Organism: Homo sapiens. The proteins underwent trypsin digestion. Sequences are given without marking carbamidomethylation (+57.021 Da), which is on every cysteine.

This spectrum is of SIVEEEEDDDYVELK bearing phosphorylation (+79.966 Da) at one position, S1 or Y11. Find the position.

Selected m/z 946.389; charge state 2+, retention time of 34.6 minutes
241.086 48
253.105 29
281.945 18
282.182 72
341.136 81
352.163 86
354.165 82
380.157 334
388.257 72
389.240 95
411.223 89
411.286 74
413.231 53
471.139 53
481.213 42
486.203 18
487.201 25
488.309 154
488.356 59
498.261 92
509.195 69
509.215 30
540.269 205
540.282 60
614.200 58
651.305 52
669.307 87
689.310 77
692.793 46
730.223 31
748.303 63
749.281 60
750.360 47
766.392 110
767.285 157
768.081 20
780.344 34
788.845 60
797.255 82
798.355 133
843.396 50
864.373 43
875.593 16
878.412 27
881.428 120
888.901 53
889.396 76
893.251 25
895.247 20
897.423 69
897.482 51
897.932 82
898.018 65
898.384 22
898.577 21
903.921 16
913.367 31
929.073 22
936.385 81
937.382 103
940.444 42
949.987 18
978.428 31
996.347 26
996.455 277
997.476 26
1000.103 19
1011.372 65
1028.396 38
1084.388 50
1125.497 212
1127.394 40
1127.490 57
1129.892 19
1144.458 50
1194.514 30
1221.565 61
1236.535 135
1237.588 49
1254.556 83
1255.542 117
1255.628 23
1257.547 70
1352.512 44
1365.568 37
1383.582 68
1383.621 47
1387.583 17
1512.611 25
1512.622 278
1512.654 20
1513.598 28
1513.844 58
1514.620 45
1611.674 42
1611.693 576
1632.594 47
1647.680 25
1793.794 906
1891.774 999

S(ph)IVEEEEDDDYVELK, modified at S1. b3+ at 380.157, y12+ at 1512.622 and y13+ at 1611.693 can be matched with the modification on S1, but not with it on Y11.

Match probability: 99%
Matched peaks: 389.240 [y3+] | 488.309 [y4+] | 766.392 [y6+] | 881.428 [y7+] | 996.455 [y8+] | 1125.497 [y9+] | 1383.582 [y11+] | 1512.622 [y12+] | 1611.693 [y13+] | 380.157 [b3+] | 767.285 [b6+] | 1632.594 [b13+] | 1236.535 [y10-H2O+] | 1365.568 [y11-H2O+] | 748.303 [y12-NH3++] | 282.182 [b3-H3PO4+] | 411.223 [b4-H3PO4+] | 540.269 [b5-H3PO4+] | 669.307 [b6-H3PO4+] | 749.281 [b6-H2O+] | 798.355 [b7-H3PO4+] | 1028.396 [b9-H3PO4+] | 1647.680 [b14-H3PO4+] | 352.163 [a3+] | 937.382 [parent-H2O++] | 1891.774 [parent+] | 487.201 [int VEEE]